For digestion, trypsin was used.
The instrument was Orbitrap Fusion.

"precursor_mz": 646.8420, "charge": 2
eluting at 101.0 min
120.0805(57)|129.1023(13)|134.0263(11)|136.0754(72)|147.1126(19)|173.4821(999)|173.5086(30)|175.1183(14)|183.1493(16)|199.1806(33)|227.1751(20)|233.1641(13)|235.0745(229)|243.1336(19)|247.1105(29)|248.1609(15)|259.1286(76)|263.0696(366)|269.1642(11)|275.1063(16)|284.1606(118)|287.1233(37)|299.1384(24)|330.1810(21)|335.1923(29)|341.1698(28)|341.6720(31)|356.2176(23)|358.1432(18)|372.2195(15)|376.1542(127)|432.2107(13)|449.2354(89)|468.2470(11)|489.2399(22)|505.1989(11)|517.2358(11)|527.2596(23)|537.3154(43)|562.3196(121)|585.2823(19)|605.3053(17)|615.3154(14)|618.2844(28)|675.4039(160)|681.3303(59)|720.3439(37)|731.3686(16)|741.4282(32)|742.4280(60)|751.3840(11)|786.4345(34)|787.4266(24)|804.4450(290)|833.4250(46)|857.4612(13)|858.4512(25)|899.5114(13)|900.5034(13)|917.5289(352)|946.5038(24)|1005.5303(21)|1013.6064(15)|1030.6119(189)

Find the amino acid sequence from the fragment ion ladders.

With m/z 646.8420 and charge 2+, the precursor has a neutral mass of 1291.669 Da.

y ions in order from the C-terminus, measured from water plus a proton (19.018):
y1 147.1126: +128.0948 = K
y2 248.1609: +101.0483 = T
y3 335.1923: +87.0314 = S
y4 449.2354: +114.0431 = N
y5 562.3196: +113.0842 = L/I
y6 675.4039: +113.0843 = L/I
y7 804.4450: +129.0411 = E
y8 917.5289: +113.0839 = L/I
y9 1030.6119: +113.0830 = L/I
Spacing between the final y ion and MH+: 262.06 = perhaps C(+58.01) + T, or D + M(+15.99), or M + M (order unknown)

Starting from a proton (1.007), the b series reads from the N-terminus:
b2 263.0696: +262.0623 = perhaps C(+58.01) + T, or D + M(+15.99), or M + M (order unknown)
b3 376.1542: +113.0846 = L/I
b4 489.2399: +113.0857 = L/I
b5 618.2844: +129.0445 = E
b6 731.3686: +113.0842 = L/I

The steps fix <262.0623>LLELLNSTK, where a mass stands for residues that they leave open. I and L are not distinguished.

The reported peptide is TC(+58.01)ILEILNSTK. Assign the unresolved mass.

The gap of 262.0623 is TC(+58.01), calculated 262.062.
Its calculated mass is 1291.669 Da, and the precursor gives 1291.669.

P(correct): 0.99
Ions assigned: 263.0696 b(2), 917.5289 y(8), 804.4450 y(7), 235.0745 a(2), 1030.6119 y(9), 675.4039 y(6), 376.1542 b(3), 562.3196 y(5), 449.2354 y(4), 786.4345 y(7)-H2O, 199.1806 int. IL-CO, 335.1923 y(3), 247.1105 int. C(+58.01)I-CO, 618.2844 b(5), 787.4266 y(7)-NH3, 356.2176 int. ILE, 489.2399 b(4), 227.1751 int. IL, 243.1336 int. LE, 147.1126 y(1), 358.1432 b(3)-H2O, 731.3686 b(6), 275.1063 int. C(+58.01)I, 248.1609 y(2), 900.5034 y(8)-NH3, 129.1023 y(1)-H2O, 432.2107 y(4)-NH3, 899.5114 y(8)-H2O, 517.2358 int. C(+58.01)ILE